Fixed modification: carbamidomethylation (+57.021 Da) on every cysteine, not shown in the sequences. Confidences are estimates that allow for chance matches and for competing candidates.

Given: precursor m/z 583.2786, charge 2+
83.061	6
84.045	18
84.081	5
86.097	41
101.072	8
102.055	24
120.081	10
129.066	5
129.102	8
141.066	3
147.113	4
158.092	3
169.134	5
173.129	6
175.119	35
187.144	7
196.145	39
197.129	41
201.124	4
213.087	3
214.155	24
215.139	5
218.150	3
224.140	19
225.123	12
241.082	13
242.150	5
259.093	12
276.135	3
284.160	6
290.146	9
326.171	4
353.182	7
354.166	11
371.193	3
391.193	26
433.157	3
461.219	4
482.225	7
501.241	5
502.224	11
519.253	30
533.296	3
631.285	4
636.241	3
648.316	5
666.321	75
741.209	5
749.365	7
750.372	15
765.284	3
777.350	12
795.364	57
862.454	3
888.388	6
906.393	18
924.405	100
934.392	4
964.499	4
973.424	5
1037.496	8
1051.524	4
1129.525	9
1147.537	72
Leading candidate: QLEEFQTDR (99%)
PTMs: none
Bond coverage: 8 of 8
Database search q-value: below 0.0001
Observed mass: 1164.543 Da
Labelled peaks: imm(E-H2O) at 84.045 | imm(L/I) at 86.097 | a1 at 101.072 | imm(E) at 102.055 | imm(F) at 120.081 | y1-NH3 at 158.092 | y1 at 175.119 | a2 at 214.155 | b2-H2O at 224.140 | b2-NH3 at 225.123 | int EE-H2O at 241.082 | b2 at 242.150 | int EE at 259.093 | int FQ at 276.135 | y2 at 290.146 | b3-H2O at 353.182 | b3-NH3 at 354.166 | b3 at 371.193 | y3 at 391.193 | b4-H2O at 482.225 | y4-H2O at 501.241 | y4-NH3 at 502.224 | y4 at 519.253 | y5-H2O at 648.316 | y5 at 666.321 | y6-H2O at 777.350 | y6 at 795.364 | y7-H2O at 906.393 | y7 at 924.405 | b8-H2O at 973.424 | y8 at 1037.496

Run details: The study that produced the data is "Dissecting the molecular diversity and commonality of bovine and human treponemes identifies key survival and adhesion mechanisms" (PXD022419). Cell pellets lysed in SDS/DTT with heating and sonication, FASP digestion with trypsin, desalted; nanoLC on a 50 cm C18 column with a 90 min gradient; Q Exactive data-dependent top-10 HCD. Recorded for this sample: organism: Treponema phagedenis; material: cell pellet. Digestion of the proteins employed trypsin. Instrument of acquisition: Q Exactive.